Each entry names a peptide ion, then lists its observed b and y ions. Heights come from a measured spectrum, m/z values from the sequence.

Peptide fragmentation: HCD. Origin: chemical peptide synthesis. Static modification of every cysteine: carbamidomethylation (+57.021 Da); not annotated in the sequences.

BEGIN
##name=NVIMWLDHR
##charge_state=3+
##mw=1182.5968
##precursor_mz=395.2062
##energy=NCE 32
"m/z","norm. int.","label"
"156.5926","30","y2++"
"175.1190","260","y1"
"214.1186","80","b2"
"270.6481","30","y4++"
"312.1779","999","y2"
"327.2027","50","b3"
"363.6877","130","y5++"
"427.2048","200","y3"
"429.2080","90","y6++"
"540.2889","360","y4"
"726.3682","400","y5"
"857.4087","150","y6"
END

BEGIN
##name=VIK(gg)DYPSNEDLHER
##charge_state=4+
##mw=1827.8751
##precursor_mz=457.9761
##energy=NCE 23
"m/z","norm. int.","label"
"175.1190","20","y1"
"213.1598","110","b2"
"221.1139","20","y3++"
"228.1525","10","b3++"
"277.6559","100","y4++"
"285.6659","20","b4++"
"304.1616","30","y2"
"366.1721","500","y9+++"
"367.1976","60","b5++"
"399.6907","20","y6++"
"415.7240","10","b6++"
"420.5266","20","y10+++"
"441.2205","50","y3"
"455.2976","10","b3"
"456.7121","130","y7++"
"500.2281","370","y8++"
"539.5815","360","y12+++"
"548.7545","999","y9++"
"554.3045","40","y4"
"570.3246","60","b4"
"577.2762","110","y13+++"
"630.2862","50","y10++"
"669.3315","40","y5"
"687.7997","20","y11++"
"733.3879","110","b5"
"798.3741","20","y6"
"912.4170","20","y7"
"999.4490","20","y8"
END

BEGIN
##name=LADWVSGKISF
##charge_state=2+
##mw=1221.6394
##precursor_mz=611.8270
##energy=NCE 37
"m/z","norm. int.","label"
"166.0863","509","y1"
"185.1284","609","b2"
"253.1183","310","y2"
"300.1554","999","b3"
"366.2024","40","y3"
"486.2347","190","b4"
"494.2973","160","y4"
"551.3188","230","y5"
"585.3031","80","b5"
"638.3508","619","y6"
"729.3566","10","b7"
"737.4192","270","y7"
"857.4516","80","b8"
"923.4985","70","y8"
"970.5356","50","b9"
"1038.5255","50","y9"
"1109.5626","30","y10"
END